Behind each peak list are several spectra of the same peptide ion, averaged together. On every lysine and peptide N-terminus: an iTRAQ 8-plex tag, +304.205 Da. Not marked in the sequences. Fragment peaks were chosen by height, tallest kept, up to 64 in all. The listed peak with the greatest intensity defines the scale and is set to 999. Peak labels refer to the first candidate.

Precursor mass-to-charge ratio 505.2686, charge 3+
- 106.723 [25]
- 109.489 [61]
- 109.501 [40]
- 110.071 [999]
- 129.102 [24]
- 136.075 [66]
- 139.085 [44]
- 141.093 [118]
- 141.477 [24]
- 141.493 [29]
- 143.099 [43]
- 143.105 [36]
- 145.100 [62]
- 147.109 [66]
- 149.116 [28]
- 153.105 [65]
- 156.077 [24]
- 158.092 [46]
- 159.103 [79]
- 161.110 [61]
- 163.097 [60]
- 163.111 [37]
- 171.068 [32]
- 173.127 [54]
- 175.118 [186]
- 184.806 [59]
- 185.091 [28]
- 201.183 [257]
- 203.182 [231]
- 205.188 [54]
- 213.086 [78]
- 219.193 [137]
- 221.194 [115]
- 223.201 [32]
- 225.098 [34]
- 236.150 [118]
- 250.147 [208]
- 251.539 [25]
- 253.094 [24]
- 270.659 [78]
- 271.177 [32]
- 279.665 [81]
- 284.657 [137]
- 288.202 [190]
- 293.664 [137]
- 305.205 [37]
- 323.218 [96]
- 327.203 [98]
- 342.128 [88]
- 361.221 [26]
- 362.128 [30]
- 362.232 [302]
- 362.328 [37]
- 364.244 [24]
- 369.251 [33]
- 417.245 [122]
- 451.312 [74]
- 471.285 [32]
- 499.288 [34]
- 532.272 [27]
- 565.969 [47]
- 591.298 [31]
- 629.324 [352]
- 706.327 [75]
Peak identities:
175.118: y1
288.202: y2
417.245: y3
532.272: y4
629.324: y5
362.232: b1
499.288: b2
250.147: b2(2+)
293.664: b3(2+)
158.092: y1-NH3
271.177: y2-NH3
284.657: b3-H2O(2+)
185.091: internal DP-CO
213.086: internal DP
225.098: internal HS
342.128: internal PDE
110.071: imm. H
Proposed peptide: GHSLADPDELR
How sure: almost certain
Next best: nothing close
Mods: only the fixed ones
Monoisotopic mass: 1512.7839 Da
Bonds covered: 8 of 10
Protein match: Pyruvate dehydrogenase E1 component subunit alpha-3, chloroplastic (PDH-E1 ALPHA, O24457)
Protein positions: 324-334
Protein's organism: Arabidopsis thaliana
Residues the ladder does not order: L4-D6

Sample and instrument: The sample under study is from Arabidopsis thaliana. The peptide ions were fragmented by HCD.